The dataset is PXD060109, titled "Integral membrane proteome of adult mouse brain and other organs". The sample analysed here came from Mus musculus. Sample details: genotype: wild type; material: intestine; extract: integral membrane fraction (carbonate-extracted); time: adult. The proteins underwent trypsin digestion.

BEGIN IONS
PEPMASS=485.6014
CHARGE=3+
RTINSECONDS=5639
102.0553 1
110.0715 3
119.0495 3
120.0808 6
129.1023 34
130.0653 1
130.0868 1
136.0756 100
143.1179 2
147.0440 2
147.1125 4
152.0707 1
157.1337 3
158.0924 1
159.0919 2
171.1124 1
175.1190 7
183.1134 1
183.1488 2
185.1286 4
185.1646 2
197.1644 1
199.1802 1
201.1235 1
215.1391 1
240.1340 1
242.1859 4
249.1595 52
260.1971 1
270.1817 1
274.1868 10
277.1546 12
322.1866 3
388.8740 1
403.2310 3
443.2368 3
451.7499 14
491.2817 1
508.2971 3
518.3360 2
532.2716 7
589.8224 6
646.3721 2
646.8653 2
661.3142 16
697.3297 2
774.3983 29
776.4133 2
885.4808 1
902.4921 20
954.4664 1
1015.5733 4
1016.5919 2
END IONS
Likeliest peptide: YLYIKLEEEVR
Conf.: near certain
Elemental formula: C68H107N15O20
Theoretical neutral mass: 1453.7817 Da
Share of listed intensity explained: 76%
Cleavages seen: 10 of 10
Source protein: Solute carrier family 2, facilitated glucose transporter member 2 (Slc2a2, P14246)
Organism: Mus musculus
Order taken from the database: none
Peak labels: 102.0553 is E immonium, 136.0756 is Y immonium, 158.0924 is y1-NH3, 175.1190 is y1, 242.1859 is internal IK, 249.1595 is a2, 274.1868 is y2, 277.1546 is b2, 403.2310 is y3, 443.2368 is y7-NH3 2+, 451.7499 is y7 2+, 508.2971 is y8 2+, 518.3360 is internal LYIK, 532.2716 is y4, 589.8224 is y9 2+, 646.3721 is y10 2+, 661.3142 is y5, 774.3983 is y6, 902.4921 is y7, 1015.5733 is y8